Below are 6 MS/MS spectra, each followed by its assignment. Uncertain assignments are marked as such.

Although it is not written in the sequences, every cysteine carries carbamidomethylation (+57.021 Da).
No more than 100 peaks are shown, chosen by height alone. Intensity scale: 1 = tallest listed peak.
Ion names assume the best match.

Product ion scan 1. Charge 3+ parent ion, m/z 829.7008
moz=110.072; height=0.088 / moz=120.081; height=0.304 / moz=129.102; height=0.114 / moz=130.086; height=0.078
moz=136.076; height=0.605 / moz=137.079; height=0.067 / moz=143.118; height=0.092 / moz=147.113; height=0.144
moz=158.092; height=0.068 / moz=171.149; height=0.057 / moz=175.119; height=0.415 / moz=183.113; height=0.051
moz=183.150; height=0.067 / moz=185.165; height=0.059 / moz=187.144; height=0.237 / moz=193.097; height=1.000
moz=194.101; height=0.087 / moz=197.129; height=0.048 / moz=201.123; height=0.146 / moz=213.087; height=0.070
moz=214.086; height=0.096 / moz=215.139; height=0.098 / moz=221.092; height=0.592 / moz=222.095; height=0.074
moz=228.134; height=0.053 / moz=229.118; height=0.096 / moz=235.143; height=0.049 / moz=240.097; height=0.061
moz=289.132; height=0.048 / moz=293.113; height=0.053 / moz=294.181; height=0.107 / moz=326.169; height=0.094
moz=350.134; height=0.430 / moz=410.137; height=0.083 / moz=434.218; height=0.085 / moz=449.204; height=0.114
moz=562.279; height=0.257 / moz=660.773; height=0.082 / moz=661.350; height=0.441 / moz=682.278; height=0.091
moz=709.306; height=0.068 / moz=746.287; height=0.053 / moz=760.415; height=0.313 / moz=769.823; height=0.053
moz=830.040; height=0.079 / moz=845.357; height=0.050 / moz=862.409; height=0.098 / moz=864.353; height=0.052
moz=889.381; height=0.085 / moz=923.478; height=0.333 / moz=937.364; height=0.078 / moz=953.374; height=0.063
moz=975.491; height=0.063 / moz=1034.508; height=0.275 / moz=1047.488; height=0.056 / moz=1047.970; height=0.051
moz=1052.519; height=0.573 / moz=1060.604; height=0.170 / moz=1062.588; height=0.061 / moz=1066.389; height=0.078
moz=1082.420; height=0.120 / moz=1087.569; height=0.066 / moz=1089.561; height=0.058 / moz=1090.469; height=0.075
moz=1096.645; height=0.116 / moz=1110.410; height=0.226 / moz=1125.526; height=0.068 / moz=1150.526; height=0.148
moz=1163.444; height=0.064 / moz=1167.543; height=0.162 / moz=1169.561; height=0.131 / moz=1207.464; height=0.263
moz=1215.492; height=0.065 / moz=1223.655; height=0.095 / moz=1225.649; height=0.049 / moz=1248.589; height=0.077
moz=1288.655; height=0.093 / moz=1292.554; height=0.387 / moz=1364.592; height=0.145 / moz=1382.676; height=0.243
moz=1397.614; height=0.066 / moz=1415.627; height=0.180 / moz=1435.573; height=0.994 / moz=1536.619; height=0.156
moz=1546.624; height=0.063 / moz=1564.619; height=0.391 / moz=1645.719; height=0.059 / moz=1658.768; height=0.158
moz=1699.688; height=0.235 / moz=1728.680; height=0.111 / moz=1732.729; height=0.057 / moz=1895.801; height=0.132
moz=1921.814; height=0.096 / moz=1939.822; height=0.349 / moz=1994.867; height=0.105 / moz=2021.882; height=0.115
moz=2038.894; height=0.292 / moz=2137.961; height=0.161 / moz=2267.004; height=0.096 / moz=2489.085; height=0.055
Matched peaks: 175.119 y1, 434.218 y3, 562.279 y4, 661.350 y5, 760.415 y6, 923.478 y7, 1052.519 y8, 1167.543 y9, 1645.719 y13, 1939.822 y15, 2038.894 y16, 2137.961 y17, 2267.004 y18, 221.092 b2, 350.134 b3, 449.204 b4, 1110.410 b9, 1207.464 b10, 1435.573 b12, 1564.619 b13, 158.092 y1-NH3, 289.132 y2-NH3, 1034.508 y8-H2O, 1150.526 y9-NH3, 1921.814 y15-H2O, 2021.882 y16-NH3, 193.097 a2, 1082.420 a9, 1536.619 a13, 201.123 internal EV-CO, 228.134 internal VQ, 229.118 internal EV, 293.113 internal YE, 326.169 internal PID, 136.076 imm. Y, 137.079 imm. Y 13C, 194.101 a2 13C, 222.095 b2 13C
Proposed sequence: GYEVVYMTEPIDEYVVQQMR + a calcium ion in place of two protons (+37.947 Da) (site open) (prob. 90%)

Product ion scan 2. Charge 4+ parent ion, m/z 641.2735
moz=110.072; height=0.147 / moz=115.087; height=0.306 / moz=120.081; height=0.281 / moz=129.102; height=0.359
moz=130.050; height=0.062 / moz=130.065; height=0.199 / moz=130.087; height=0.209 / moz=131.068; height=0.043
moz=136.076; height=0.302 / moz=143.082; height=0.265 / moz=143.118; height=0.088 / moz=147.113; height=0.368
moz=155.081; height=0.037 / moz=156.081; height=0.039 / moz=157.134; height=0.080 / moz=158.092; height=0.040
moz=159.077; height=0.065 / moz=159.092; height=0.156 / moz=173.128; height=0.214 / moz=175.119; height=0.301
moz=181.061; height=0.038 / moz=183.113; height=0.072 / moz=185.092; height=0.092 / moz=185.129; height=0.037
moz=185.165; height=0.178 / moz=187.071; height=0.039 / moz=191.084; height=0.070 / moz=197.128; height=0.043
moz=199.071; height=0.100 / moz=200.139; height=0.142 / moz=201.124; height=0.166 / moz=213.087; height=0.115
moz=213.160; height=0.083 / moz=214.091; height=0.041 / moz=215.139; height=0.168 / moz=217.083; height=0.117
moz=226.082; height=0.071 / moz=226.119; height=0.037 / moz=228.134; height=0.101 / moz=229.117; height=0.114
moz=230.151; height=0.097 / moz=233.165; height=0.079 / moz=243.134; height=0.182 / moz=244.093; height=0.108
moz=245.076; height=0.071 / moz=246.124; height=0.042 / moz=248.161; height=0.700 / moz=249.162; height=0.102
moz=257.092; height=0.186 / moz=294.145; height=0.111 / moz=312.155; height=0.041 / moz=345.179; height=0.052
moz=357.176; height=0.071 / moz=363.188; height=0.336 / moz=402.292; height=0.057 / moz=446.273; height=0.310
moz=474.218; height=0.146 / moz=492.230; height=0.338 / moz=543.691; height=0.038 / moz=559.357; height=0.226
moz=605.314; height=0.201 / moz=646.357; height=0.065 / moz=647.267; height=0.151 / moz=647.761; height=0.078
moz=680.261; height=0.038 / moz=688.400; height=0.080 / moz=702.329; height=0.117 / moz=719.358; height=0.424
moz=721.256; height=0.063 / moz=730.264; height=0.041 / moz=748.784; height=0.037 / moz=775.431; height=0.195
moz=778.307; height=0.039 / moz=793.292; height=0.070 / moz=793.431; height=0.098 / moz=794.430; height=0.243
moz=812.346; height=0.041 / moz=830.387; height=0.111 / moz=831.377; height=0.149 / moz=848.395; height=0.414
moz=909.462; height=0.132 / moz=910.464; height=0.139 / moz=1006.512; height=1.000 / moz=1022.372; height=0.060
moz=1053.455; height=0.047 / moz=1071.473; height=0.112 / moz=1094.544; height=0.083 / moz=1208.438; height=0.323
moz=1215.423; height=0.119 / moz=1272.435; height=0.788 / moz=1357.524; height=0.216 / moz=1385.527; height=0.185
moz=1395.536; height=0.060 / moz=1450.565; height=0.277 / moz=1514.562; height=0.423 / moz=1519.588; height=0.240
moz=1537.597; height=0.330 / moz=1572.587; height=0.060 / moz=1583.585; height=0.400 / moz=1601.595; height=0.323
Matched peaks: 147.113 y1, 248.161 y2, 363.188 y3, 492.230 y4, 605.314 y5, 719.358 y6, 848.395 y7, 143.082 b2, 1215.423 b11, 1272.435 b12, 1385.527 b13, 1514.562 b14, 1601.595 b15, 129.102 y1-H2O, 130.087 y1-NH3, 230.151 y2-H2O, 345.179 y3-H2O, 474.218 y4-H2O, 702.329 y6-NH3, 830.387 y7-H2O, 831.377 y7-NH3, 226.119 b3-CH4SO, 1022.372 b10-CH4SO, 1208.438 b12-CH4SO, 1450.565 b14-CH4SO, 1537.597 b15-CH4SO, 1583.585 b15-H2O, 115.087 a2, 1357.524 a13, 357.176 internal EQV, 249.162 y2 13C
Proposed sequence: AAM[Oxidation]GTDEQVEEGIESIENLEDTK with a calcium ion in place of two protons (+37.947 Da); the site is not settled (prob. 90%)

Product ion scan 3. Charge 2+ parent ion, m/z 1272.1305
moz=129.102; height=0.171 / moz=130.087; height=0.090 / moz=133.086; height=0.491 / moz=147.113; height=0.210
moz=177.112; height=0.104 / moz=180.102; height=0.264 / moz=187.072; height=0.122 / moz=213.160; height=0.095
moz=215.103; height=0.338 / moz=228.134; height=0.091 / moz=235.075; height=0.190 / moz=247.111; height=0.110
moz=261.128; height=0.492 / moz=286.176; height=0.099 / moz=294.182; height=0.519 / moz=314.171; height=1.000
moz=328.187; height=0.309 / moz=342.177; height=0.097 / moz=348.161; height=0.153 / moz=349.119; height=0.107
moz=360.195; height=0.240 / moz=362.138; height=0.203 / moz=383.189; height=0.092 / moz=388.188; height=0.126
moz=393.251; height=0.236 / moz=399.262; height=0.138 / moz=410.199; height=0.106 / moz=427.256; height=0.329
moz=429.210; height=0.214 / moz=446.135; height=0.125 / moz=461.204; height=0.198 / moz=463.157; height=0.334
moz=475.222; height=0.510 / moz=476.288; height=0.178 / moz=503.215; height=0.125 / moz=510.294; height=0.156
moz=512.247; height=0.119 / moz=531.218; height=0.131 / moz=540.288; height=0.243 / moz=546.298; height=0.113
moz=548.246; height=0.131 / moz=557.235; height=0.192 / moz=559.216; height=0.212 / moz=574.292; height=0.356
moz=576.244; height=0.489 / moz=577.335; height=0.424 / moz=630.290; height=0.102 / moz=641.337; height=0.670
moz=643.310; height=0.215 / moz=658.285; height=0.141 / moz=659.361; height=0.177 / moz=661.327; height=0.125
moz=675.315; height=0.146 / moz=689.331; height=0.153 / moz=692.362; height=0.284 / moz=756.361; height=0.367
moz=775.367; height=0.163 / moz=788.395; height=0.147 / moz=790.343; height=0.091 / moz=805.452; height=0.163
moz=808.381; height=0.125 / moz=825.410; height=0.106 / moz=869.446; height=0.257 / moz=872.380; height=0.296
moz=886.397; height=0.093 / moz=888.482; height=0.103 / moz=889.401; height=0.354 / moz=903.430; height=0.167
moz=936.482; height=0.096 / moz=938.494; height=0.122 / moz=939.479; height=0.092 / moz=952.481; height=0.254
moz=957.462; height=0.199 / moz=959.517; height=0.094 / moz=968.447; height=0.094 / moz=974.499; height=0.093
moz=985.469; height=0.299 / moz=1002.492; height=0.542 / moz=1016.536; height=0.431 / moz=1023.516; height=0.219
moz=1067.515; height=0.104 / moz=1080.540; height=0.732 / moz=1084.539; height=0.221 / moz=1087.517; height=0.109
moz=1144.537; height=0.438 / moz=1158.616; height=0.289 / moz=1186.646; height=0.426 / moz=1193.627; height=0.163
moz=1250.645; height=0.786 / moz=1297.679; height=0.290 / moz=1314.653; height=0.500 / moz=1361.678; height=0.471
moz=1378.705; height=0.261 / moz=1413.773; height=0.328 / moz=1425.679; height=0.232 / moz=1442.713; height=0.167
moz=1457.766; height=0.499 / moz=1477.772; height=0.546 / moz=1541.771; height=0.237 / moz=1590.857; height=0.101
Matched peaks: 147.113 y1, 294.182 y2, 393.251 y3, 1087.517 y9, 1144.537 y10, 1314.653 y12, 1442.713 y13, 1541.771 y14, 215.103 b2, 314.171 b3, 427.256 b4, 574.292 b5, 661.327 b6, 775.367 b7, 889.401 b8, 1002.492 b9, 129.102 y1-H2O, 130.087 y1-NH3, 1425.679 y13-NH3, 510.294 b5-CH4SO, 643.310 b6-H2O, 825.410 b8-CH4SO, 872.380 b8-NH3, 938.494 b9-CH4SO, 985.469 b9-NH3, 1084.539 b10-NH3, 286.176 a3, 399.262 a4, 546.298 a5, 974.499 a9, 228.134 internal GLG, 328.187 internal DVL, 342.177 internal NNI, 348.161 internal LM[Oxidation]S, 349.119 internal M[Oxidation]SN, 360.195 internal VLM[Oxidation], 429.210 internal SNNI, 461.204 internal LDTM, 475.222 internal DVLM[Oxidation]
Proposed sequence: VDVLM[Oxidation]SNNIVQGLGAM[Dioxidation]LDTMVFK (prob. 50%); else VDVLM[Oxidation]SNNIVQGLGAMLDTM[Dioxidation]VFK (prob. 40%)
The doubt is over which residue is modified.

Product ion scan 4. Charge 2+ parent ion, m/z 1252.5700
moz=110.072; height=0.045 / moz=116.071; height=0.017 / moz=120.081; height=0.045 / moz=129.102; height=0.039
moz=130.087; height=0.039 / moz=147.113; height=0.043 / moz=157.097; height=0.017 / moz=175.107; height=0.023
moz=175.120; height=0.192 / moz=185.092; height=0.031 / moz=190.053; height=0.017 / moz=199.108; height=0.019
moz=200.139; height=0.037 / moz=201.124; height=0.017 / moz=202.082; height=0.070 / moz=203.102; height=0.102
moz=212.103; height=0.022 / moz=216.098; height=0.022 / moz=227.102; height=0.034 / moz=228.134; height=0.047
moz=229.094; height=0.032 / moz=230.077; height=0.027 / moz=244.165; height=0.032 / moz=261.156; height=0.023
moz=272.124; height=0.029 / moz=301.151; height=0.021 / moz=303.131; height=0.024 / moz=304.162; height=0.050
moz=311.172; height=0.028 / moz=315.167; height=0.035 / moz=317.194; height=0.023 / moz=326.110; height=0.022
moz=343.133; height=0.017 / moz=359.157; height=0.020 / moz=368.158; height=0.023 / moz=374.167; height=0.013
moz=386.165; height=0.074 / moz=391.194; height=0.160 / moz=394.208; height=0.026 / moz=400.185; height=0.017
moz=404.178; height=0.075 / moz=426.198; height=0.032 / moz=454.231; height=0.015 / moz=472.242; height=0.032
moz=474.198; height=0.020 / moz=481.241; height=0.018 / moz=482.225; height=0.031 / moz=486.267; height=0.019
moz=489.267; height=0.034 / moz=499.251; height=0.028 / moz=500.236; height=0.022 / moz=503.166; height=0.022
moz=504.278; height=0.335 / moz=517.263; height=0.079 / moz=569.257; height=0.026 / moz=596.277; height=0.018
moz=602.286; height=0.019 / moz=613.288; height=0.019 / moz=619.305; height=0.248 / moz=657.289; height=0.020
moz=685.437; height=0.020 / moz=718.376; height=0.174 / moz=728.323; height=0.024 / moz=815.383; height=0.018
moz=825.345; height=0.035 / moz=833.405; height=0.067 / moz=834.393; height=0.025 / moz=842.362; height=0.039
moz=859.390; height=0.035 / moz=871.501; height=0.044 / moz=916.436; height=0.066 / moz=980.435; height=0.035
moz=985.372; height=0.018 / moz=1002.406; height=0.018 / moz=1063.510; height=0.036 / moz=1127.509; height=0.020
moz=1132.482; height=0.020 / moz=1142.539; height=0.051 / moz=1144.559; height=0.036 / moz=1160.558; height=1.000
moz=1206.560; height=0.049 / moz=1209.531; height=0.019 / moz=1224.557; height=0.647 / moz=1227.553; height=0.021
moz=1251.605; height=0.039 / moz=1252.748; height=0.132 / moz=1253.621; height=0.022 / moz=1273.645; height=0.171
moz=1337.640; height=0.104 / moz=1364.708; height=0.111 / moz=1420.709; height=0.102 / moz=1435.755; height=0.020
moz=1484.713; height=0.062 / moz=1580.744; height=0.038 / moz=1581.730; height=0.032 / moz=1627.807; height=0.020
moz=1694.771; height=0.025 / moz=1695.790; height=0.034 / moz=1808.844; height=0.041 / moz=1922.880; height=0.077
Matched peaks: 175.120 y1, 304.162 y2, 391.194 y3, 504.278 y4, 619.305 y5, 718.376 y6, 833.405 y7, 980.435 y8, 1127.509 y9, 1224.557 y10, 1337.640 y11, 1484.713 y12, 203.102 b2, 404.178 b4, 517.263 b5, 859.390 b8, 374.167 y3-NH3, 486.267 y4-H2O, 815.383 y7-H2O, 916.436 y8-CH4SO, 1063.510 y9-CH4SO, 1160.558 y10-CH4SO, 1273.645 y11-CH4SO, 1420.709 y12-CH4SO, 1580.744 y13-CH4SO, 1922.880 y16-CH4SO, 185.092 b2-H2O, 272.124 b3-H2O, 386.165 b4-H2O, 499.251 b5-H2O, 500.236 b5-NH3, 728.323 b7-NH3, 842.362 b8-NH3, 175.107 a2, 489.267 a5, 200.139 internal NI-CO, 201.124 internal LS, 202.082 internal SN, 228.134 internal NI, 229.094 internal NN, 303.131 internal TSN, 315.167 internal SNI, 503.166 internal NNNC, 120.081 imm. F
Proposed sequence: TTSNINNNCFLPFM[Oxidation]DVDLSER via the M+1 peak (prob. 99%)
Chemical formula: C105H163N29O38S2
Order not fixed by the main ion series: S3-N4

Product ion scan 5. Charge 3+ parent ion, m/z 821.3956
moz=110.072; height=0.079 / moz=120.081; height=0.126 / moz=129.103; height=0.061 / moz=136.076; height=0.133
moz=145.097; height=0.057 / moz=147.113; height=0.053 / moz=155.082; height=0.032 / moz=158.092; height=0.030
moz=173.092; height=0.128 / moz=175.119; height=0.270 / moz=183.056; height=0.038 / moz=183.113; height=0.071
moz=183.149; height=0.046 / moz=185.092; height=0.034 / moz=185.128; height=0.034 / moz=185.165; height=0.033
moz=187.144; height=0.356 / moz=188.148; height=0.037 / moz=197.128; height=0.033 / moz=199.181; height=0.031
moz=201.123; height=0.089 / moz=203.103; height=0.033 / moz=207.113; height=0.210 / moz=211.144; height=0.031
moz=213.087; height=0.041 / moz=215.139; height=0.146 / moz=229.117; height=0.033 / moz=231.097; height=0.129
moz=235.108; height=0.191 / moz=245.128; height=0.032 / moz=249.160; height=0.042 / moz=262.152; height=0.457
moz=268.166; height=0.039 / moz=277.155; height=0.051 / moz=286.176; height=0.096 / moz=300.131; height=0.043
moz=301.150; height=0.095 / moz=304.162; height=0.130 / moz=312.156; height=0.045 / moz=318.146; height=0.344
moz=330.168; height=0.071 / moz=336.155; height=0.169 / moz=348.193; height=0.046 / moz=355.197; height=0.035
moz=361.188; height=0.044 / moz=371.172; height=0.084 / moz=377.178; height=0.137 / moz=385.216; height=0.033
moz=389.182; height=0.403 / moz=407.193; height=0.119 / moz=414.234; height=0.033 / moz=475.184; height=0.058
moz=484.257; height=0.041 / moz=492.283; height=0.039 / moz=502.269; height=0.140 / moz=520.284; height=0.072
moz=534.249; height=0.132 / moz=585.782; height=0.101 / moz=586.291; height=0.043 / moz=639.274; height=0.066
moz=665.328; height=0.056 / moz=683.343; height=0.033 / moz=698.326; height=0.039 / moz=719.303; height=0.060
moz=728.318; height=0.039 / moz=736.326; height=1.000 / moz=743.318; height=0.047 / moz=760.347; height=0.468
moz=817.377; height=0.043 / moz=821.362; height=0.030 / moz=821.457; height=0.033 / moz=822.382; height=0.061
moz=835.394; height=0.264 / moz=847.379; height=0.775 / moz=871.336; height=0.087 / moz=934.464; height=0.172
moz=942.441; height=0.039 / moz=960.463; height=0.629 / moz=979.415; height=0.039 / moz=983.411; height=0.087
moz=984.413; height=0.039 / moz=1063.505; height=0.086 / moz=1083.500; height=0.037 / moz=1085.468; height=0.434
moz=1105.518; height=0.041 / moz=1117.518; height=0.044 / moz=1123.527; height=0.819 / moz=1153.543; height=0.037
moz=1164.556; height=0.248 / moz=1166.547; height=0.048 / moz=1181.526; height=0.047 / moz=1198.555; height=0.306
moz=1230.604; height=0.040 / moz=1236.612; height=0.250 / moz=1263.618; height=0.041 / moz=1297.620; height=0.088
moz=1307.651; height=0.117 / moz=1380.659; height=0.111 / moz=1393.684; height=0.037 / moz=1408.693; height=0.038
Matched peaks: 175.119 y1, 262.152 y2, 377.178 y3, 639.274 y5, 736.326 y6, 835.394 y7, 934.464 y8, 1063.505 y9, 1164.556 y10, 1263.618 y11, 215.139 b2, 286.176 b3, 698.326 b6, 1085.468 b10, 1198.555 b11, 1297.620 b12, 158.092 y1-NH3, 245.128 y2-NH3, 719.303 y6-NH3, 817.377 y7-H2O, 942.441 y17-NH3++, 197.128 b2-H2O, 268.166 b3-H2O, 1181.526 b11-NH3, 1380.659 b13-H2O, 187.144 a2, 312.156 internal VTE-H2O, 330.168 internal VTE, 475.184 internal PFDD, 110.072 imm. H, 120.081 imm. F, 188.148 a2 13C
Proposed sequence: TIAM[Oxidation]QHTN[Deamidated]GNIVTEVVPFDDSR via the M+1 peak (prob. 75%); else TIAM[Oxidation]QHTNGN[Deamidated]IVTEVVPFDDSR via the M+1 peak (prob. 15%)

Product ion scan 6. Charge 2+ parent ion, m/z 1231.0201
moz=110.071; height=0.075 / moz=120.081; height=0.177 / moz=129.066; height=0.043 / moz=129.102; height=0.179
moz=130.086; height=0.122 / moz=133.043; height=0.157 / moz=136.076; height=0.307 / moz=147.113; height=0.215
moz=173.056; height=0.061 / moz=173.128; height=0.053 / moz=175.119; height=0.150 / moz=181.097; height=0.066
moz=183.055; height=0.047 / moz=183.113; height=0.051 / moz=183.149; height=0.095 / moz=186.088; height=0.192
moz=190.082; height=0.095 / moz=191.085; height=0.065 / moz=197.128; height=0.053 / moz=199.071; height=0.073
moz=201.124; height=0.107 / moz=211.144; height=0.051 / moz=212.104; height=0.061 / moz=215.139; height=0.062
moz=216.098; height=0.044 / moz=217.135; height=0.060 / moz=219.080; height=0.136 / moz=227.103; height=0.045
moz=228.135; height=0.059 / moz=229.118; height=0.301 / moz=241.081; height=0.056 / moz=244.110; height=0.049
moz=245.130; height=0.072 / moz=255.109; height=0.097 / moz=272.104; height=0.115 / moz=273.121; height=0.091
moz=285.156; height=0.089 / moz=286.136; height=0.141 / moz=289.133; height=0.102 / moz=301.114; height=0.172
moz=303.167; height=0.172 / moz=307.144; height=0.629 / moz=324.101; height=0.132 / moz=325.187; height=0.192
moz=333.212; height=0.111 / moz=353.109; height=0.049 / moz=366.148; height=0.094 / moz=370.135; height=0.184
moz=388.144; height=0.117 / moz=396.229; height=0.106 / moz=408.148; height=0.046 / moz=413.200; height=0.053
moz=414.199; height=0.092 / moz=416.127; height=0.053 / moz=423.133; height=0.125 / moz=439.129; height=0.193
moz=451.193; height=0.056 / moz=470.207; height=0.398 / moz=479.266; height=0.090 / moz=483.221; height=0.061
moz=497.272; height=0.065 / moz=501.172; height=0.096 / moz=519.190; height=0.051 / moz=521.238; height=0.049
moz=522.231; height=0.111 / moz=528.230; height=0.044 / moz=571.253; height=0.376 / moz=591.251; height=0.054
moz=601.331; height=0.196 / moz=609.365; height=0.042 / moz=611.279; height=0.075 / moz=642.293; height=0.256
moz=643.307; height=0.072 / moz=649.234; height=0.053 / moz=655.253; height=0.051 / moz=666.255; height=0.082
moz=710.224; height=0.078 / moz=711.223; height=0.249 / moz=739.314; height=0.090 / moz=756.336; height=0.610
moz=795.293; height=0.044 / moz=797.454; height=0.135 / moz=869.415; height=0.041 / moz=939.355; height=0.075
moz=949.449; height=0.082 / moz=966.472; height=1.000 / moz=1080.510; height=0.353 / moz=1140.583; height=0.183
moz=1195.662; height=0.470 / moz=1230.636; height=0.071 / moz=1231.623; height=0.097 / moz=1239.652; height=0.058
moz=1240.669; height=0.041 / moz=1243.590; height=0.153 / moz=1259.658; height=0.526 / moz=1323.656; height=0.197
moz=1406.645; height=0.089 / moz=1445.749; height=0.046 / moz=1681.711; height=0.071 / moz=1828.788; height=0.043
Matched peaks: 147.113 y1, 307.144 y2, 470.207 y3, 571.253 y4, 642.293 y5, 756.336 y6, 869.415 y7, 966.472 y8, 1080.510 y9, 1243.590 y10, 1406.645 y11, 1681.711 y13, 1828.788 y14, 229.118 b2, 286.136 b3, 414.199 b4, 129.102 y1-H2O, 130.086 y1-NH3, 289.133 y2-H2O, 739.314 y6-NH3, 949.449 y8-NH3, 483.221 b5-H2O, 201.124 a2, 173.056 internal DG, 183.149 internal PI-CO, 186.088 internal GQ, 191.085 internal SM-CO, 211.144 internal PI, 212.104 internal NP, 216.098 internal QS, 219.080 internal SM, 228.135 internal IN, 255.109 internal GQS-H2O, 273.121 internal GQS, 301.114 internal DGQ, 324.101 internal YC, 325.187 internal NPI, 366.148 internal SMF, 388.144 internal DGQS, 423.133 internal FCD, 439.129 internal CDY, 497.272 internal PINAT, 120.081 imm. F, 133.043 imm. C(cam), 136.076 imm. Y
Proposed sequence: IDGQSMFCDYYNPINATYCK via the M+1 peak (prob. 99%)
Chemical formula: C107H154N26O35S3
Order not fixed by the main ion series: I1-D2, S5-M6, C8-D9

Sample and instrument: The study covers Spodoptera frugiperda and Trichoplusia ni. Digestion: trypsin. Processing: isotope clusters collapsed and converted to charge 1; other peaks left as measured.